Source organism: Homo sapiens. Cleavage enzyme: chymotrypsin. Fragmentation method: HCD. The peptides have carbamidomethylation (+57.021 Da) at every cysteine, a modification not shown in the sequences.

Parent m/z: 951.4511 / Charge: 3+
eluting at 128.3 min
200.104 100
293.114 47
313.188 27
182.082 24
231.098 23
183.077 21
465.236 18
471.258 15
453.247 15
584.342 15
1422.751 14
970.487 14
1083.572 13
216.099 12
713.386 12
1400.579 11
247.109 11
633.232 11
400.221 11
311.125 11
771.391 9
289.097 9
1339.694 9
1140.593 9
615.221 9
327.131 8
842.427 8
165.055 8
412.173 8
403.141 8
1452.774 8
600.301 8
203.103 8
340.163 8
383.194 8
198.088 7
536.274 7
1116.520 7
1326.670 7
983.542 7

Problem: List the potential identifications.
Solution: AQISALEEQLQQIRAETECQNTEY, probability 99%

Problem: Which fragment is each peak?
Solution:
182.08,y1
311.13,y2
412.17,y3
1400.58,y11
200.10,b2
313.19,b3
400.22,b4
471.26,b5
584.34,b6
713.39,b7
842.43,b8
970.49,b9
1083.57,b10
1339.69,b12
1452.77,b13
293.11,y2-H2O
183.08,b2-NH3
383.19,b4-NH3
453.25,b5-H2O
198.09,int. NT-H2O
203.10,int. ET-CO
216.10,int. NT
231.10,int. ET
289.10,int. CQ
403.14,int. CQN

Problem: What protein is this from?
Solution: Keratin, type I cytoskeletal 10 (KRT10, P13645), residues 409 to 432.